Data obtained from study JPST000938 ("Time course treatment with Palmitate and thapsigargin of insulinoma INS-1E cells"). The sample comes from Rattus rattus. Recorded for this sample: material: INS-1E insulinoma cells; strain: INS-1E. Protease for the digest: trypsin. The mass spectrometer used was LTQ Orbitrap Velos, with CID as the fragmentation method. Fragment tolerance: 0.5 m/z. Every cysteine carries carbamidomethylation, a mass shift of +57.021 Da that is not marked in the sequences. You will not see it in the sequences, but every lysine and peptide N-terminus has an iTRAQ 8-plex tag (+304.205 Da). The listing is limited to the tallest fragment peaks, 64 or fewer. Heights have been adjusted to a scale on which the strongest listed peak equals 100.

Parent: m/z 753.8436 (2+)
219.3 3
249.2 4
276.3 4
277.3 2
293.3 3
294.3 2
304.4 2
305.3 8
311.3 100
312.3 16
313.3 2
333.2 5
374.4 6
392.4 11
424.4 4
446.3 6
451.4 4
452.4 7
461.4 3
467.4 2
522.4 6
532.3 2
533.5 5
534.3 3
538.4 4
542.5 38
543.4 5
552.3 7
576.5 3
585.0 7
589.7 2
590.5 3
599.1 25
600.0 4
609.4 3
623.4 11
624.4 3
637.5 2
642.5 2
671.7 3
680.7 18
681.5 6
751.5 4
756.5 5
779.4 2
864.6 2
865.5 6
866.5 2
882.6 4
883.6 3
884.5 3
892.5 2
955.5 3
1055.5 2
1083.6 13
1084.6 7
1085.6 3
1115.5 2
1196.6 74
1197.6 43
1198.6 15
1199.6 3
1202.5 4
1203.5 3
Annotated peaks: y2 = 311.3 | b7 = 1196.6 | b7 iso1 = 1197.6 | b6 = 1083.6 | b1 = 392.4 | b3 = 623.4 | b6 iso1 = 1084.6 | b2 = 552.3 | b5 = 865.5 | y5 = 756.5 | y3 = 424.4 | b4 = 751.5 | y6 = 884.5 | y7 = 955.5 | y2-H2O = 293.3 | y4 = 642.5 | y8 = 1115.5
Shortlist:
#1 SCAQNW(+31.99)IYE: good
PTMs: dioxidation on W6 | Formula: C58[13C]7H95N16[15N]O22S | Theoretical neutral mass: 1505.6763 Da | Precursor error: -2.5 ppm | Bonds covered: 7 of 8 | Protein: Nucleoside diphosphate kinase A (Nme1, Q05982) | Residues: 144-152 | Precursor neutral mass: 1505.673 Da | Residues whose order the peaks leave open: Y8-E9